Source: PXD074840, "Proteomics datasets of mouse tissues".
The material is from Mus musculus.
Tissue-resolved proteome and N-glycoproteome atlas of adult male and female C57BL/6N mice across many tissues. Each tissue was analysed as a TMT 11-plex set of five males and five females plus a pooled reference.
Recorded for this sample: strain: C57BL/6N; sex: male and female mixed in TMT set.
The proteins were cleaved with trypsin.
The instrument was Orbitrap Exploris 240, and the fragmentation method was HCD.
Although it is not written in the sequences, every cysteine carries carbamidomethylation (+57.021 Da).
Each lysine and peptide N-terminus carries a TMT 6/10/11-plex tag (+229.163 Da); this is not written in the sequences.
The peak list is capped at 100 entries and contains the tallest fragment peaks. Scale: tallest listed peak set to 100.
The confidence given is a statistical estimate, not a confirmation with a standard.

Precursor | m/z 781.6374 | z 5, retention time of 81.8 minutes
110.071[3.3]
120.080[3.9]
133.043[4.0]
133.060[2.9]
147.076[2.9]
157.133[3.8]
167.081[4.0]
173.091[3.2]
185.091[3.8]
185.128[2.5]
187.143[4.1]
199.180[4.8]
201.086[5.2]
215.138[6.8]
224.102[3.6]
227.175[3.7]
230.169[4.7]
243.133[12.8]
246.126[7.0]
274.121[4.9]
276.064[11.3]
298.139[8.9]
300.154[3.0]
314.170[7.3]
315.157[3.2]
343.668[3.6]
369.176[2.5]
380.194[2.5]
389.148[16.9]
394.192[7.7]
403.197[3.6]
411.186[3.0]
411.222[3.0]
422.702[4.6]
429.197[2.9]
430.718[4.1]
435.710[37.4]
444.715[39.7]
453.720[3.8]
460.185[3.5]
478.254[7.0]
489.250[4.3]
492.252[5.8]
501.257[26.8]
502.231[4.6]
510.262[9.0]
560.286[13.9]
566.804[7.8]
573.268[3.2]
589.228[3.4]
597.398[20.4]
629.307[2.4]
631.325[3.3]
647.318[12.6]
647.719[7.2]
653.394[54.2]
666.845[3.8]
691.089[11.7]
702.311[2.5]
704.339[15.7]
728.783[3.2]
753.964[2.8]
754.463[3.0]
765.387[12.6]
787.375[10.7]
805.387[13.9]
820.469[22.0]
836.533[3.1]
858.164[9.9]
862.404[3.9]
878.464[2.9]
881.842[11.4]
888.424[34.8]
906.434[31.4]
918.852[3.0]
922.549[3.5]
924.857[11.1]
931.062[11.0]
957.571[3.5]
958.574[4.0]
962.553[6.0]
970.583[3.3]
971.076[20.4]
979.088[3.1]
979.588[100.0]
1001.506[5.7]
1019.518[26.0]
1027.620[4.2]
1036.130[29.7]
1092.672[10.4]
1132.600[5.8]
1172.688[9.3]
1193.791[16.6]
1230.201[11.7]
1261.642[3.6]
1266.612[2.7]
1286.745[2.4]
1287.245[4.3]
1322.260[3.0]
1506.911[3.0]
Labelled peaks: 133.043 [Imm-C(cam)], 147.076 [y1], 157.133 [AL-CO internal], 173.091 [EA-CO internal], 185.128 [AL internal], 187.143 [TL-CO internal], 199.180 [LL-CO internal], 201.086 [EA internal], 215.138 [TL internal], 227.175 [LL internal], 230.169 [cleaved tag], 243.133 [y2-NH3], 246.126 [CI-CO internal], 274.121 [CI internal], 276.064 [DC internal], 300.154 [ALD internal], 314.170 [LEA internal], 389.148 [LDC internal], 429.197 [EALD internal], 460.185 [ALDC internal], 489.250 [b3], 502.231 [LDCI internal], 560.286 [b4], 597.398 [y8^2+], 629.307 [b5-H2O], 647.318 [b5], 653.394 [y15^3+], 691.089 [y16^3+], 704.339 [b6], 728.783 [y17^3+], 753.964 [y11^2+], 754.463 [y11^2+ isotope], 787.375 [b7-H2O], 805.387 [b7], 820.469 [y19^3+], 836.533 [y7], 858.164 [y20^3+], 881.842 [y21^3+], 888.424 [b8-H2O], 906.434 [b8], 922.549 [y14-NH3^2+], 924.857 [y22^3+], 931.062 [y14^2+], 962.553 [y23^3+], 970.583 [y15-H2O^2+], 971.076 [y15-NH3^2+], 979.588 [y15^2+], 1001.506 [b9-H2O], 1019.518 [b9], 1027.620 [y16-NH3^2+], 1036.130 [y16^2+], 1092.672 [y17^2+], 1132.600 [b10], 1172.688 [y18^2+], 1193.791 [y8], 1230.201 [y19^2+], 1261.642 [b11], 1286.745 [y20^2+], 1287.245 [y20^2+ isotope], 1322.260 [y21^2+], 1506.911 [y11]
Possible identities:
1) DGSASGTTLLEALDCILPPTRPTDKPLRLPLQ (99%)
Chemical formula: C166[13C]8H293N43[15N]2O53S | Monoisotopic mass: 3903.1545 Da | Intensity explained: 72% | Cleavages seen: 20 of 31 | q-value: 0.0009 | Organism: Mus musculus | Measured neutral mass: 3903.151 Da | Specificity: one end was not made by the enzyme | Order not fixed by the main ion series: D1-S3, P19-R21, P22-D24, P26-L31